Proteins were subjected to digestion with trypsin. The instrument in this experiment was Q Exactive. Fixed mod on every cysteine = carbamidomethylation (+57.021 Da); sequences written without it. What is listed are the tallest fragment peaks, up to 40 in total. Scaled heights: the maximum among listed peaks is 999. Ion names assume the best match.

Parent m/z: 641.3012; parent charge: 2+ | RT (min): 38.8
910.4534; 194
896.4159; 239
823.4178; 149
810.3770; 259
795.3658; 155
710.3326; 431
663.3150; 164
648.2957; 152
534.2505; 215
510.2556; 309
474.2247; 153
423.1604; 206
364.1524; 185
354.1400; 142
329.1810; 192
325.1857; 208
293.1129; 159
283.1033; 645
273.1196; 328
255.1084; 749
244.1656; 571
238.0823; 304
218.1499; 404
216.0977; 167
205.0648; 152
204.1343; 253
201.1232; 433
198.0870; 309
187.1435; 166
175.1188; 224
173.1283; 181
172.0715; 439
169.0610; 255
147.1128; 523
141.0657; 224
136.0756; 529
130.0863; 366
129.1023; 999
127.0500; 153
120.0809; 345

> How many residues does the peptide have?
The peptide is 13 residues long.

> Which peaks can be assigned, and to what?
m/z 147.1128: y1 +K
m/z 218.1499: y2 +A
m/z 510.2556: y4 +YQ(+0.98)
m/z 710.3326: y6 +AE
m/z 823.4178: y7 +L
m/z 910.4534: y8 +S
m/z 129.1023: y1-H2O
m/z 130.0863: y1-NH3
m/z 201.1232: y2-NH3
m/z 329.1810: y3-H2O
m/z 169.0610: b2-H2O
m/z 283.1033: b4-H2O
m/z 354.1400: b5-H2O
m/z 216.0977: a3
m/z 172.0715: int GGG
m/z 273.1196: int GGAS
m/z 364.1524: int AEY
m/z 136.0756: Imm-Y

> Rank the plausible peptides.
  EGGGASLAEYQ(+0.98)AK	98%

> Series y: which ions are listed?
y1, y2, y4, y6, y7 and y8.

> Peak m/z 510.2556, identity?
The signal at m/z 510.2556 corresponds to y4, namely the last 4 residues (YQAK), charge 1+.